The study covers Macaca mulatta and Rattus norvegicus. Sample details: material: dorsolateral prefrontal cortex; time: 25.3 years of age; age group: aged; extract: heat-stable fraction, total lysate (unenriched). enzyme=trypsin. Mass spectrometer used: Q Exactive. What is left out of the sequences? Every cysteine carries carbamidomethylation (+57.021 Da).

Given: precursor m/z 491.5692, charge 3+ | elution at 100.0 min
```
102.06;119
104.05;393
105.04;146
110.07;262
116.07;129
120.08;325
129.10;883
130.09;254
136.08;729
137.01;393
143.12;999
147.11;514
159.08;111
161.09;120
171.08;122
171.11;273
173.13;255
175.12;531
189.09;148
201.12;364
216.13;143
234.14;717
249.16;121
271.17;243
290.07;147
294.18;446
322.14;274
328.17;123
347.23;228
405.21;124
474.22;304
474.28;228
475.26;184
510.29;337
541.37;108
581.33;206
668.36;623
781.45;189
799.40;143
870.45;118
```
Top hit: GLSTEDAMSAYISK
Reliability: 99%
PTMs: none
Formula: C62H101N15O24S
Calculated monoisotopic mass: 1471.6865 Da
Precursor error: -0.5 ppm
Explained intensity: 66%
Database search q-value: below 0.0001
Measured neutral mass: 1471.686 Da
Residues the ladder does not order: G1-L2, S3-A7
Peak annotations:
| m/z | ion |
|---|---|
| 102.06 | imm(E) |
| 104.05 | imm(M) |
| 129.10 | y1-H2O |
| 130.09 | y1-NH3 |
| 136.08 | imm(Y) |
| 143.12 | a2 |
| 147.11 | y1 |
| 159.08 | internal SA |
| 161.09 | internal ST-CO |
| 171.08 | internal ST-H2O |
| 171.11 | b2 |
| 173.13 | internal LS-CO |
| 189.09 | internal ST |
| 201.12 | internal LS |
| 216.13 | y2-H2O |
| 234.14 | y2 |
| 322.14 | internal SAY |
| 347.23 | y3 |
| 510.29 | y4 |
| 581.33 | y5 |
| 668.36 | y6 |
| 799.40 | y7 |